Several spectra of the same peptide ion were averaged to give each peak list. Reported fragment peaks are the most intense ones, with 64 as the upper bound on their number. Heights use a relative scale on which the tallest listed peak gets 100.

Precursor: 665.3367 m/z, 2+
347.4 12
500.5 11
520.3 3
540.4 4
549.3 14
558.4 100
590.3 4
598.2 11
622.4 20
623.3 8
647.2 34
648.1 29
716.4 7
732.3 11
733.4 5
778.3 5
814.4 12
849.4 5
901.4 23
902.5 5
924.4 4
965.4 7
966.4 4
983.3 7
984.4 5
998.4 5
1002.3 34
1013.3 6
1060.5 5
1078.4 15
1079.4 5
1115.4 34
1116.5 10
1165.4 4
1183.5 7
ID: TILTSS[Phospho]QTALSK - 75%; or TILTSSQT[Phospho]ALSK - 10%; or TILTS[Phospho]SQTALSK - 10%
The doubt is over which residue is modified.
Fragment annotation under the best match:
* 347.4 = y3
* 549.3 = y10-H2O(2+)
* 558.4 = y10(2+)
* 647.2 = y6
* 716.4 = y7-H3PO4
* 814.4 = y7 or b8-H3PO4
* 901.4 = y8
* 902.5 = y8+i
* 965.4 = b9-H2O
* 983.3 = b9
* 998.4 = b10-H3PO4
* 1002.3 = y9
* 1078.4 = b10-H2O
* 1115.4 = y10
* 1116.5 = y10+i
* 1165.4 = b11-H2O
* 1183.5 = b11

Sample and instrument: The sample comes from Plasmodium falciparum. The peptide ions were fragmented by CID. Fragment tolerance: 0.5 m/z.